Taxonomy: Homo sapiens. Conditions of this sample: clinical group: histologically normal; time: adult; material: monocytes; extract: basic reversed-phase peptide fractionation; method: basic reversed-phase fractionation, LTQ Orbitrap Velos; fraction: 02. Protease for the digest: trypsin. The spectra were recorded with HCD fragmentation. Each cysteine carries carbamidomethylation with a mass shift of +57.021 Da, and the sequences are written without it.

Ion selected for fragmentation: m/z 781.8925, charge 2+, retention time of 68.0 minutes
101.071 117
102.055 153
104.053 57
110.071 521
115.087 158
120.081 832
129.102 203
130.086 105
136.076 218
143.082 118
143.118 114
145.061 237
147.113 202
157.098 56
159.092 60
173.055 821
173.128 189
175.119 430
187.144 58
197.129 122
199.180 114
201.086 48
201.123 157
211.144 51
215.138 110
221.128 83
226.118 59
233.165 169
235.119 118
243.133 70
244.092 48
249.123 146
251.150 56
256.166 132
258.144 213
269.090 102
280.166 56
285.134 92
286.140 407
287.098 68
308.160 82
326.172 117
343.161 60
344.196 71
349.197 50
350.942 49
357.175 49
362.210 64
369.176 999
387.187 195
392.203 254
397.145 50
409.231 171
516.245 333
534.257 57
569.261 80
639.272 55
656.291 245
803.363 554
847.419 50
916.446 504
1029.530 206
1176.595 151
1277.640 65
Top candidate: [Carbamyl]-ELTFLLFSCPHR
Confidence: 0.99
Close rivals: none
Chemical formula: C71H107N19O19S; Theoretical neutral mass: 1561.7711 Da; Precursor mass error: -0.4 ppm; Matched intensity: 71%; Protein match: IgG receptor FcRn large subunit p51 (FCGRT, P55899); Organism: Homo sapiens
Peaks accounted for: imm(E) (102.055); imm(H) (110.071); imm(F) (120.081); a(1) (145.061); b(1) (173.055); y(1) (175.119); LT-CO internal (187.144); LT-H2O internal (197.129); LT internal (215.138); TF-CO internal (221.128); PH internal (235.119); TF internal (249.123); a(2) (258.144); b(2) (286.140); LTF-H2O internal (344.196); LTF internal (362.210); b(3)-H2O (369.176); b(3) (387.187); y(3)-NH3 (392.203); y(3) (409.231); b(4)-H2O (516.245); b(4) (534.257); y(4) (569.261); y(5)-NH3 (639.272); y(5) (656.291); y(6) (803.363); y(7) (916.446); y(8) (1029.530); y(9) (1176.595); y(10) (1277.640)